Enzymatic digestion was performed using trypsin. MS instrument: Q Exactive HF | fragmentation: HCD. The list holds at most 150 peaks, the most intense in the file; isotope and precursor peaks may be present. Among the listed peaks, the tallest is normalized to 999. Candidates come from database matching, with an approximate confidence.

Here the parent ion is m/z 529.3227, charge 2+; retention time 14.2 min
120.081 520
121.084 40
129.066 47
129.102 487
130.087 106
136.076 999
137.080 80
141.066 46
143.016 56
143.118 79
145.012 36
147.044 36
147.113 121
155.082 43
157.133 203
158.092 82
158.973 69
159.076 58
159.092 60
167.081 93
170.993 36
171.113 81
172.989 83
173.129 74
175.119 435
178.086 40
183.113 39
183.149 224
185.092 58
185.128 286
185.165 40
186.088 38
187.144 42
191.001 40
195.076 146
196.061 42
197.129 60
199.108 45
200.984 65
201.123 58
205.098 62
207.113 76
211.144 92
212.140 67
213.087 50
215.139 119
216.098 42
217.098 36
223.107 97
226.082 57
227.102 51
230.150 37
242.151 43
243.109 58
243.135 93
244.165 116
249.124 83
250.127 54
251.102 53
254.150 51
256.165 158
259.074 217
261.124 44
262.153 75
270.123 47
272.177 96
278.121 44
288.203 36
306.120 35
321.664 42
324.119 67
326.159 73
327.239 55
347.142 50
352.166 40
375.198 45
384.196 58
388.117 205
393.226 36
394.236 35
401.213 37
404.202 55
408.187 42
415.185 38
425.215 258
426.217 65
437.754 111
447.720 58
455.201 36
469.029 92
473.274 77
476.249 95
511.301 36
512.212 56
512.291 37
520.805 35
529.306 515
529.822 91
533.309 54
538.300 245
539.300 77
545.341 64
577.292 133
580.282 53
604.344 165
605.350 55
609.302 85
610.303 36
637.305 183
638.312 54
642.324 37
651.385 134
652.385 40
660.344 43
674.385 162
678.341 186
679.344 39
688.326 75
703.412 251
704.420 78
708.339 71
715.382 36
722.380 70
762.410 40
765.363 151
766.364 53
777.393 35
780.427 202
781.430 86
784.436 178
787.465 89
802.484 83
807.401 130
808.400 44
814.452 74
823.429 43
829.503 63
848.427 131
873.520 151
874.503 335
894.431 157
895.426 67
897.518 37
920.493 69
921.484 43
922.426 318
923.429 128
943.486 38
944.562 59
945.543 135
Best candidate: IAAVVATSVAR, 99%
Modified residues: none
Formula: C46H84N14O14
Monoisotopic mass: 1056.6291 Da
Precursor mass error: +1.6 ppm
Cleavages seen: 7 of 10
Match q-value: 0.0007
Observed mass: 1056.631 Da
Order not shown by the fragments: T7-A10
Interpreted peaks:
| m/z | ion |
|---|---|
| 175.12 | y1 |
| 533.31 | y5 |
| 604.34 | y6 |
| 703.41 | y7 |
| 802.48 | y8 |
| 873.52 | y9 |
| 944.56 | y10 |
| 185.13 | b2 |
| 256.17 | b3 |
| 158.09 | y1-NH3 |
| 393.23 | y8-NH3(2+) |
| 157.13 | a2 |
| 520.81 | prec-NH3(2+) |
| 605.35 | y6 M+1 |
| 704.42 | y7 M+1 |